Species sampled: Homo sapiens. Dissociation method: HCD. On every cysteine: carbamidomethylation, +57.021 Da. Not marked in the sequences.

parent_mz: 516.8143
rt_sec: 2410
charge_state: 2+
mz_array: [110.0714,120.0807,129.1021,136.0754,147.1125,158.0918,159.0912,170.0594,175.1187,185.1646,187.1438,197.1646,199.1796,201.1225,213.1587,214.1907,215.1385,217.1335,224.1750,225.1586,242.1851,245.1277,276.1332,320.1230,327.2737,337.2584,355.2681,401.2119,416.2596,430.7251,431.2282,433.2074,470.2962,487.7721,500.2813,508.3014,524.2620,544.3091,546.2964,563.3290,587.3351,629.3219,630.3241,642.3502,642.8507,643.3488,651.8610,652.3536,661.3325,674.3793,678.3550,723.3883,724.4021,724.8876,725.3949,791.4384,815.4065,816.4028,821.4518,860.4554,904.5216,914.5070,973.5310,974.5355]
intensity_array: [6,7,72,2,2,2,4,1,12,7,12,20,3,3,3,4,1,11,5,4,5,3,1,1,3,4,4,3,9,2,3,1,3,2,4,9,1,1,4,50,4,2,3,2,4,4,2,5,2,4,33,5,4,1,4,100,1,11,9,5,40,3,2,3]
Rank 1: KILDFGLAR
Estimated confidence: tentative, 50%
Alternative assignments: KLIDFGLAR, tentative, 50%
Assignments (best match): 120.0807 imm F | 158.0918 y1-NH3 | 175.1187 y1 | 214.1907 a2 | 224.1750 b2-H2O | 225.1586 b2-NH3 | 242.1851 b2 | 320.1230 internal DFG | 327.2737 a3 | 337.2584 b3-H2O | 355.2681 b3 | 416.2596 y4 | 433.2074 internal LDFG | 470.2962 b4 | 508.3014 p-NH3(2+) | 546.2964 y5-NH3 | 563.3290 y5 | 661.3325 y6-NH3 | 674.3793 b6 | 678.3550 y6 | 791.4384 y7 | 904.5216 y8